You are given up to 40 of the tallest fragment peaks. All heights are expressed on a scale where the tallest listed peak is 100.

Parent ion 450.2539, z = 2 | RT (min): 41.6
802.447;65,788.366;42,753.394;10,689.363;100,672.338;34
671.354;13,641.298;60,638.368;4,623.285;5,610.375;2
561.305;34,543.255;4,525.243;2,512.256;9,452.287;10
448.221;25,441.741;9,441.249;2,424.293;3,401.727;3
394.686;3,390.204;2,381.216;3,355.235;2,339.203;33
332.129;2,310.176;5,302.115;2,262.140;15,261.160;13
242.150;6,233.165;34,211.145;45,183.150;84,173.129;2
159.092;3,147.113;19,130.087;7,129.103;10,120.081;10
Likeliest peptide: PLQIWDK, confident
Mods: none | Molecular formula: C43H66N10O11 | Monoisotopic mass: 898.4913 Da | Precursor mass error: +2.2 ppm | Explained intensity: 74% | Protein: Cilia- and flagella-associated protein 20 (CFAP20, Q9Y6A4) | Location: 21-27 | Taxon: Homo sapiens | Measured neutral mass: 898.493 Da | Residues the ladder does not order: none
Assigned peaks:
ion	m/z
y1-H2O	129.103
y1-NH3	130.087
y1	147.113
imm W	159.092
a2	183.150
b2	211.145
LQ internal	242.150
y2	262.140
WD internal	302.115
b3	339.203
LQI internal	355.235
y6++	401.727
a4	424.293
p-H2O++	441.249
p-NH3++	441.741
y3	448.221
b4	452.287
QIWD internal	543.255
y4	561.305
a5	610.375
b5	638.368
y5-H2O	671.354
y5-NH3	672.338
y5	689.363
b6	753.394
y6	802.447

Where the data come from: organism=Homo sapiens. Protease for the digest: trypsin. Tandem mass spectra were obtained by HCD.